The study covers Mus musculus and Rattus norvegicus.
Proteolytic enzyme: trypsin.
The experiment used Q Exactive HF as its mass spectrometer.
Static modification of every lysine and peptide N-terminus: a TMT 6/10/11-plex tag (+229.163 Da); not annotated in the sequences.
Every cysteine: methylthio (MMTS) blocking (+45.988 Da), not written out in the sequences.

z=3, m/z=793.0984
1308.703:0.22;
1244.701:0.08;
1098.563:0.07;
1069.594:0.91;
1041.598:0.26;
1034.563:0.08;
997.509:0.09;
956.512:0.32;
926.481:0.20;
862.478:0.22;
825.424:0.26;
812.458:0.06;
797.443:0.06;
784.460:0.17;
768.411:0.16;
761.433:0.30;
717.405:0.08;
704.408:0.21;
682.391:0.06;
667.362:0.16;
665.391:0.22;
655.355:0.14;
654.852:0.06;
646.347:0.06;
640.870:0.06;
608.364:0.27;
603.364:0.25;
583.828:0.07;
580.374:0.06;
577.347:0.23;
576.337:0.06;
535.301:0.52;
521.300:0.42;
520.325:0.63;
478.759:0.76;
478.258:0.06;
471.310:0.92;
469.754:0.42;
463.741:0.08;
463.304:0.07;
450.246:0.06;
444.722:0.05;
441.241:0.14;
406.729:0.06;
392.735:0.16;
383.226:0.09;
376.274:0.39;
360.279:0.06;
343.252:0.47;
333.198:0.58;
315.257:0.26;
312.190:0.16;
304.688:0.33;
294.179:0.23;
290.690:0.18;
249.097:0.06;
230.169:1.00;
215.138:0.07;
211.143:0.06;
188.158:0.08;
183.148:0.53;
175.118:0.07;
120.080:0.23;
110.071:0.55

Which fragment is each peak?
376.274  y1
463.304  y2
520.325  y3
667.362  y4
768.411  y5
825.424  y6
926.481  y7
463.741  y7(2+)
997.509  y8
1098.563  y9
1308.703  y11
654.852  y11(2+)
343.252  b1
471.310  b2
608.364  b3
304.688  b3(2+)
665.391  b4
333.198  b4(2+)
812.458  b5
406.729  b5(2+)
450.246  b6(2+)
956.512  b7
478.759  b7(2+)
1069.594  b8
535.301  b8(2+)
583.828  b9(2+)
603.364  y4-64
704.408  y5-64
761.433  y6-64
862.478  y7-64
1034.563  y9-64
1244.701  y11-64
646.347  y11-17(2+)
441.241  b6-18(2+)
469.754  b7-18(2+)
717.405  b12-18(2+)
315.257  a1
580.374  a3
784.460  a5
1041.598  a8
183.148  int. IP-28
211.143  int. IP
215.138  int. IT
294.179  int. PIT-18
312.190  int. PIT
383.226  int. PITA
110.071  immonium H
120.080  immonium F
230.169  whole tag

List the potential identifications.
#1 IQHGFSGIPITATGTM[Oxidation]GSK	0.99

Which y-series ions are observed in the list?
y1, y2, y3, y4, y5, y6, y7, y8, y9 and y11.